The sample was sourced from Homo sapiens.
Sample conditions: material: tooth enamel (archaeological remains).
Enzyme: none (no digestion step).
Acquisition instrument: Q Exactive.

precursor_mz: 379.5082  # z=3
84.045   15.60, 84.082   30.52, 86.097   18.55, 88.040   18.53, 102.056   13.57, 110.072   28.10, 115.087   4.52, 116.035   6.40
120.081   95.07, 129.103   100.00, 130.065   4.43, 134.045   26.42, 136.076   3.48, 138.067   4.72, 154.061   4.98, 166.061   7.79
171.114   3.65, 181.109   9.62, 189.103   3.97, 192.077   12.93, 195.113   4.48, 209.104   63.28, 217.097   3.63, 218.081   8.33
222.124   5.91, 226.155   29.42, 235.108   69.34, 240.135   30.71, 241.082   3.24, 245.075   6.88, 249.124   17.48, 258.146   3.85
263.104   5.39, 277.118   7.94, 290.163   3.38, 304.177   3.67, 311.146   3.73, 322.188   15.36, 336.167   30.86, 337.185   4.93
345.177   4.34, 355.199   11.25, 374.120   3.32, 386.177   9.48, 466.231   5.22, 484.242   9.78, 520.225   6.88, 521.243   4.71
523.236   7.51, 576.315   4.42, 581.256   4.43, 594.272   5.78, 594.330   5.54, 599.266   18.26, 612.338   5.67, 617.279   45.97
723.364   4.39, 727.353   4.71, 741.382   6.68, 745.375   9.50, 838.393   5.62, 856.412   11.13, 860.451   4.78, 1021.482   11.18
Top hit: DFEKPKEED (0.99)
PTMs: none
Backbone bonds with an ion: 5 of 8
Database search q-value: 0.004
Protein's organism: Homo sapiens
Observed mass: 1135.503 Da
Stretches of unproven order: E3-K4, K6-E8
Marked peaks:
mz,ion
120.081,immonium F
235.108,a2
617.279,y5
84.082,immonium K-NH3
134.045,y1
88.040,a1
599.266,y5-H2O
84.045,immonium E-H2O
102.056,immonium E
355.199,internal EKP
1021.482,y8
856.412,b7-H2O
484.242,internal PKEE
245.075,y2-H2O
520.225,y4
116.035,y1-H2O
263.104,b2
337.185,internal EKP-H2O
727.353,y6-H2O
374.120,y3-H2O